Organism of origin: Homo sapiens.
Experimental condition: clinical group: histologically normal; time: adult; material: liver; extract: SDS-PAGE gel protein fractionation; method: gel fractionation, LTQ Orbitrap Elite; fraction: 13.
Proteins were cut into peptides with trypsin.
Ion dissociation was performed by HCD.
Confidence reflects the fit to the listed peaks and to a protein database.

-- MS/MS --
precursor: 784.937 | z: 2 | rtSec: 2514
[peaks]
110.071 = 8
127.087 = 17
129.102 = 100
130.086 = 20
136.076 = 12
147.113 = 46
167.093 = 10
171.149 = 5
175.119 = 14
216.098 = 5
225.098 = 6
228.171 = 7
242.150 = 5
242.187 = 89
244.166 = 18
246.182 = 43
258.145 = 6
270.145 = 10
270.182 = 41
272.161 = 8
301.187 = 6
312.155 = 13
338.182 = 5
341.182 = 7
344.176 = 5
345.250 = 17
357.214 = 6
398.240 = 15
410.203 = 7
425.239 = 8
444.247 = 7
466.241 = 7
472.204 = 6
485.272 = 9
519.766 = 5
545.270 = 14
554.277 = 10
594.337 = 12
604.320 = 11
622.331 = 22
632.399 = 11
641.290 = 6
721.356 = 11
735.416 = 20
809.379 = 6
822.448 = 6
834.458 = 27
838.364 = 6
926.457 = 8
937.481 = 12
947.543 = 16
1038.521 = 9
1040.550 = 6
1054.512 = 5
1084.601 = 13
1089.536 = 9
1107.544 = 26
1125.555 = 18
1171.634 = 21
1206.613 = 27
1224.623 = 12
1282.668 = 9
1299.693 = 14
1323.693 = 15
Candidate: (carb)-ILQSHISDTSVVVK
Estimated confidence: near certain
Runners-up: nothing close
Mods: carbamylation on the N-terminus
Theoretical neutral mass: 1567.8570 Da
Intensity explained: 76%
Cleavages seen: 12 of 13
Peak labels:
129.102 → a1
242.187 → a2
147.113 → y1
246.182 → y2
270.182 → b2
1206.613 → b11-H2O
834.458 → y8
1107.544 → b10-H2O
622.331 → b5
1171.634 → y11
130.086 → y1-NH3
735.416 → b6
1125.555 → b10
345.250 → y3
947.543 → y9
1323.693 → b12
398.240 → b3
1299.693 → y12
1084.601 → y10
1224.623 → b11
594.337 → a5
937.481 → b8
604.320 → b5-H2O
632.399 → y6
554.277 → b10-H2O++
1282.668 → y12-NH3
1038.521 → b9
485.272 → b4
110.071 → H immonium
466.241 → LQSH internal
228.171 → y2-H2O
225.098 → SH internal
822.448 → b7
216.098 → QS internal
242.150 → LQ internal
519.766 → b9++
338.182 → SHI internal